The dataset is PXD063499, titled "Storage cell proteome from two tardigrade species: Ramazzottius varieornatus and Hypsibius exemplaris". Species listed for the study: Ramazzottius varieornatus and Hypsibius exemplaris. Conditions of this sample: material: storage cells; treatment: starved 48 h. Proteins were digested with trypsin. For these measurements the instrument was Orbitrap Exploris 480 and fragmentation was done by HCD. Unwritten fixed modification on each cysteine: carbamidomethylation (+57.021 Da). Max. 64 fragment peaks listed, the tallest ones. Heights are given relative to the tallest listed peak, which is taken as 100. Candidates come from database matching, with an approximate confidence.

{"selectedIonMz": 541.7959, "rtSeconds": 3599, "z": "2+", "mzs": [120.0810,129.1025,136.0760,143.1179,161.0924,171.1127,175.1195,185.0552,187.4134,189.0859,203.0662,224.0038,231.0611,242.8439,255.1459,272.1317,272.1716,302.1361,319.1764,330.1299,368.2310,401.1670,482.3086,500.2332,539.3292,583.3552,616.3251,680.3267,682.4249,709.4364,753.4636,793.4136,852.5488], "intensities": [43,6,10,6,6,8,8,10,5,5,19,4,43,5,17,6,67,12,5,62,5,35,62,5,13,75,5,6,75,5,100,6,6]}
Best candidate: DDVAVTPLPR (confidence 99%)
PTMs: none | Formula: C47H79N13O16 | Precursor error: +0.4 ppm | Matched intensity: 82% | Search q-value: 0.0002 | Protein match: Uncharacterized protein (RvY_04858-1, A0A1D1UT19) | Residues the ladder does not order: P7-L8
Ions assigned:
ion	m/z
y7	753.4636
y5	583.3552
y6	682.4249
y2	272.1716
y4	482.3086
b3	330.1299
b2	231.0611
b4	401.1670
a2	203.0662
y2-NH3	255.1459
a3	302.1361
int(VA)	171.1127
y1	175.1195
int(VA-CO)	143.1179
b8-H2O	793.4136
b7-H2O	680.3267
y3-NH3	368.2310
b5	500.2332